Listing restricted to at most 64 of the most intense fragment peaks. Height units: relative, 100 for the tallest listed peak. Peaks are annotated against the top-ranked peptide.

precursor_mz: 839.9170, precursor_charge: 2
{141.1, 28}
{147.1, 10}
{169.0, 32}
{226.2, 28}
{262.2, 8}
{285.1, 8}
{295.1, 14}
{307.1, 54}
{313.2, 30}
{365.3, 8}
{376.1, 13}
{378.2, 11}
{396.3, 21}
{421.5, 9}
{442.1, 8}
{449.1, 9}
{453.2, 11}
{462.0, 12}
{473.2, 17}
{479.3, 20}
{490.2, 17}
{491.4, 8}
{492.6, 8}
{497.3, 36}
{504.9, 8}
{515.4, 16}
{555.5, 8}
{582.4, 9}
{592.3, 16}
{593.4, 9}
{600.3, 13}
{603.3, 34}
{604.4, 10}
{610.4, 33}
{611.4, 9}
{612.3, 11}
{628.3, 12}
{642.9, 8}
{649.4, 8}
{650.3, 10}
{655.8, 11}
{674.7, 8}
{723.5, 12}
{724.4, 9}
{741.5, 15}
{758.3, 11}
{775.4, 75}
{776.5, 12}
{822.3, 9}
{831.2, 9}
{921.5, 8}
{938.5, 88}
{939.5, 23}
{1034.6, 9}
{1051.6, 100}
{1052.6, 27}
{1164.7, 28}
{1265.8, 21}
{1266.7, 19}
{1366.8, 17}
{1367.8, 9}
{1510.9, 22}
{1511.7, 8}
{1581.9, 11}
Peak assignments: y1 (147.1), y2 (262.2), y3 (376.1), y4 (490.2), y5 (603.3), y7 (775.4), y8 (938.5), y9 (1051.6), y10 (1164.7), y11 (1265.8), y12 (1366.8), y14 (1510.9), y15 (1581.9), b2 (169.0), b3 (226.2), b4 (313.2), b6 (515.4), b7 (628.3), b8 (741.5), y4-NH3 (473.2), y7-NH3 (758.3), y8-NH3 (921.5), y9-NH3 (1034.6), b4-H2O (295.1), b5-H2O (396.3), b6-H2O (497.3), b7-H2O (610.4), b8-H2O (723.5), a2 (141.1), a4 (285.1), a7 (600.3), prec-H2O^2 (831.2), y5 iso1 (604.4), b7-H2O iso1 (611.4), y7 iso1 (776.5), y8 iso1 (939.5), y9 iso1 (1052.6), y11 iso1 (1266.7), y12 iso1 (1367.8), y14 iso1 (1511.7)
First choice: PAGSTTILYGDLNNDK
Conf.: 99%
Chemical formula: C72H115N19O27
Calculated monoisotopic mass: 1677.8210 Da
Explained intensity: 76%
Backbone bonds with an ion: 14 of 15
Organism: Ruminiclostridium cellulolyticum
Measured neutral mass: 1677.819 Da
Order not shown by the fragments: G10-D11

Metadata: Sample details: organism: Ruminiclostridium cellulolyticum + Desulfovibrio vulgaris + Methanospirillum hungatei + Methanosaeta concilii; strain: H10 + Hildenborough + JF-1 + GP6; material: cells (quad-culture cell pellet); medium: modified VM medium with 10 g/L cellulose. Proteins were proteolysed with trypsin. Run on LTQ Orbitrap Elite, fragmented with HCD. Fragment m/z values are accurate only to about 0.5.